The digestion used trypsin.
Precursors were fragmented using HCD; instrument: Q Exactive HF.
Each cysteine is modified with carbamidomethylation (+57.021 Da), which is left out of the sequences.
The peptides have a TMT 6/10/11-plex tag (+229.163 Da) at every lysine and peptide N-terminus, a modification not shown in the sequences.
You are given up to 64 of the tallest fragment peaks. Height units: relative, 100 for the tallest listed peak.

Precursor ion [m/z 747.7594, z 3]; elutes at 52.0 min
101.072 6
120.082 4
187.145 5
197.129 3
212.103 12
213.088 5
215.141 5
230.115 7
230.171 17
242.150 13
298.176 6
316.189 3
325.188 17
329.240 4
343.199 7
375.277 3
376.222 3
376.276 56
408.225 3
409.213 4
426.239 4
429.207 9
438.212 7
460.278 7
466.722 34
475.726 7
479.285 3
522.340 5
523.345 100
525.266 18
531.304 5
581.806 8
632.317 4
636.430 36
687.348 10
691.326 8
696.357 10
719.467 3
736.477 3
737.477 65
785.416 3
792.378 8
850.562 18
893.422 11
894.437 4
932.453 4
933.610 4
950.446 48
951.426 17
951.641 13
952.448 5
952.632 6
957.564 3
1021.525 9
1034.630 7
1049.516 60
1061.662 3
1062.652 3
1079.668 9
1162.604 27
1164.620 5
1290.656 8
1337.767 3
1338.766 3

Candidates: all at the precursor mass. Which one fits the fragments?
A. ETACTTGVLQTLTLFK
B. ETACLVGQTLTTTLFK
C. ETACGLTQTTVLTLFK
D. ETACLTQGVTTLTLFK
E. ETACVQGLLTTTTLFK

A

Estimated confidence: confident, 99%
Peak labels: {"523.345": "y2", "737.477": "y4", "1049.516": "b8", "376.276": "y1", "950.446": "b7", "636.430": "y3", "1162.604": "b9", "850.562": "y5", "230.171": "whole tag", "325.188": "LQT-H2O internal", "242.150": "LQ internal", "212.103": "QT-H2O internal", "893.422": "b6", "1021.525": "a8", "1079.668": "y7", "792.378": "b5", "691.326": "b4", "1290.656": "b10", "343.199": "LQT internal", "230.115": "QT internal", "298.176": "TLT-H2O internal", "101.072": "imm Q", "531.304": "b3", "187.145": "TL-CO internal", "215.141": "TL internal", "120.082": "imm F", "719.467": "y4-H2O", "197.129": "TL-H2O internal", "1061.662": "y7-H2O", "316.189": "TLT internal"}